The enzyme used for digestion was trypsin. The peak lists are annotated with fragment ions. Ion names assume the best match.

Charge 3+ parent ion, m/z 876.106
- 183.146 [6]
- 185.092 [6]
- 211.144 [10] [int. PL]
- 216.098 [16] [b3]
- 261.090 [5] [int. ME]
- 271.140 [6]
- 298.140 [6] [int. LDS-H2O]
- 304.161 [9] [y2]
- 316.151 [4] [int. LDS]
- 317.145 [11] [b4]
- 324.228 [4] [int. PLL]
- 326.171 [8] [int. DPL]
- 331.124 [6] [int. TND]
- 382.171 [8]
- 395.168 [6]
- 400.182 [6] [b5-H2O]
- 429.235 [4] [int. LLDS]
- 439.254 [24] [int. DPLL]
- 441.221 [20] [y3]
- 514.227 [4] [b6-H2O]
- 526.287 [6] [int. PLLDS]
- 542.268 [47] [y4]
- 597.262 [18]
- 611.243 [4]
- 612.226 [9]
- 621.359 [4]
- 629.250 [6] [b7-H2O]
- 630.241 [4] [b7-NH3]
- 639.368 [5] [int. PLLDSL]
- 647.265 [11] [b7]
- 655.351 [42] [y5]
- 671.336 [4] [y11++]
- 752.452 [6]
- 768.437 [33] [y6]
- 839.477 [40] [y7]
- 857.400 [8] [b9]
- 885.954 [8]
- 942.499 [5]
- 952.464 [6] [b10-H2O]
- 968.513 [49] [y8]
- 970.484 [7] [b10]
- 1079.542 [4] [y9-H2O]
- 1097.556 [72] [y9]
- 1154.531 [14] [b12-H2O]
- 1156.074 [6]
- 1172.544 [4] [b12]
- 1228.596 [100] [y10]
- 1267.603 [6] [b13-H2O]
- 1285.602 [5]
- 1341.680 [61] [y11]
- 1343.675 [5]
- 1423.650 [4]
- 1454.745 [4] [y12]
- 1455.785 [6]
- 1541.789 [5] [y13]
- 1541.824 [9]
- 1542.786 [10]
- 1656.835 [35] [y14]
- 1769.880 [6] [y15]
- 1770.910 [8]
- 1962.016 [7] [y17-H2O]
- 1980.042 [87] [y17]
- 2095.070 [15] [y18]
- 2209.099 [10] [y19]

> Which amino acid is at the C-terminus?
R (arginine).

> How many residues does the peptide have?
A total of 24 residues.

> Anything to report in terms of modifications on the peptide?
No modifications to list.

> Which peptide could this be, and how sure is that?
{"TGGTTNDPLLDSLLMEEALLTHER": "99%"}

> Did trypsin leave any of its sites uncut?
Zero.

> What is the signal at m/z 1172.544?
Ion: b12. m/z: 1172.544. Corresponds to the first 12 residues (TGGTTNDPLLDS), charge 1+.